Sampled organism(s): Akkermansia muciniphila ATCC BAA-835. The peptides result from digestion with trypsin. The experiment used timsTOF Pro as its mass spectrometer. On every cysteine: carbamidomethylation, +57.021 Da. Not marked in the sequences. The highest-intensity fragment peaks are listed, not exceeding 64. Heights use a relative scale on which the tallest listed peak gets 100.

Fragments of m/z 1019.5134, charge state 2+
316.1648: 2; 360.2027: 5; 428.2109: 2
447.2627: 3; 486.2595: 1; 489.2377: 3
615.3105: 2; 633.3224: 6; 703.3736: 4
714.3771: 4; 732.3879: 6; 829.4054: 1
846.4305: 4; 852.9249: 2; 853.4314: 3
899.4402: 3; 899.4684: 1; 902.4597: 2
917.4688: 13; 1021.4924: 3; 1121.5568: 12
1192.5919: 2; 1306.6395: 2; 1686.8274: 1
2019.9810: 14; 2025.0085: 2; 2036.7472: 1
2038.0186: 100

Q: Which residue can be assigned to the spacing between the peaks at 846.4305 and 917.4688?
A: gap=71.0383; residue=alanine (A); residue mass=71.0371

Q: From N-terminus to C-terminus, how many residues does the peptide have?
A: It contains 19 residues.

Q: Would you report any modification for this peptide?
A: No modification to report.

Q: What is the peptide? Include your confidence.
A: FSVLGEVNAPGTYTIEGQR (very high)

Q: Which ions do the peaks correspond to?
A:
y3: 360.2027
y4: 489.2377
y6: 703.3736
y10: 1121.5568
y11: 1192.5919
y12: 1306.6395
y16 2+: 852.9249
y17 2+: 902.4597
b4: 447.2627
b6: 633.3224
b7: 732.3879
b8: 846.4305
b9: 917.4688
y16-H2O: 1686.8274
b3-H2O: 316.1648
b6-H2O: 615.3105
b7-H2O: 714.3771
b8-NH3: 829.4054
b9-H2O: 899.4684
precursor: 2038.0186
internal IEGQ: 428.2109
y16 2+ isotope: 853.4314

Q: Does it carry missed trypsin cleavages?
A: None.

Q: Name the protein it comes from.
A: Polysaccharide export protein (Amuc_2077, B2UPB5), residues 148 to 166.

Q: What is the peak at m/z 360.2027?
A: m/z 360.2027 is due to y3, that is, the last 3 residues (GQR), charge 1+.

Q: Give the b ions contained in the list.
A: b4, b6, b7, b8 and b9.